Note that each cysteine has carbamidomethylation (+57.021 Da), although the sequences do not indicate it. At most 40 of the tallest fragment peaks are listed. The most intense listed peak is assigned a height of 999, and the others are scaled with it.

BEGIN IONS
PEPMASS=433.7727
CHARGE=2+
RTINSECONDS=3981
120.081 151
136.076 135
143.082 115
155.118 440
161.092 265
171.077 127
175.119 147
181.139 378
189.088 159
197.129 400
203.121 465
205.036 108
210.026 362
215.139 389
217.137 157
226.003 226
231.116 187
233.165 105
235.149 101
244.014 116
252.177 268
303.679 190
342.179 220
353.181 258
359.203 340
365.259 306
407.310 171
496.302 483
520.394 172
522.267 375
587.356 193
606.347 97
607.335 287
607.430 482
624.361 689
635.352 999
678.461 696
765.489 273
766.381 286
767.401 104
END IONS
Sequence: TSASIILR(+6)
Match confidence: confident, 99%
PTMs: a heavy SILAC label on R8
Molecular formula: C31[13C]6H69N11O12
Monoisotopic mass: 865.5328 Da
Explained intensity: 24%
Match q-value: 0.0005
From protein: T-complex protein 1 subunit alpha (TCP1, P17987)
Protein's organism: Homo sapiens
Measured neutral mass: 865.531 Da
Peak labels:
- a2, 161.09
- b2-H2O, 171.08
- y1, 181.14
- b2, 189.09
- y3, 407.31
- y4, 520.39
- y5, 607.43
- y6, 678.46
- y7, 765.49

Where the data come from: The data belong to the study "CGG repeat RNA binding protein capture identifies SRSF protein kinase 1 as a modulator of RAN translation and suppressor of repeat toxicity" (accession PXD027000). The biological source of the sample is Homo sapiens. Sample conditions: strain: HEK293T; material: cells; extract: FLAG pull-down of PP7-tagged RNA. Digest: trypsin. The mass spectrometer used was Orbitrap Fusion, with HCD as the fragmentation method.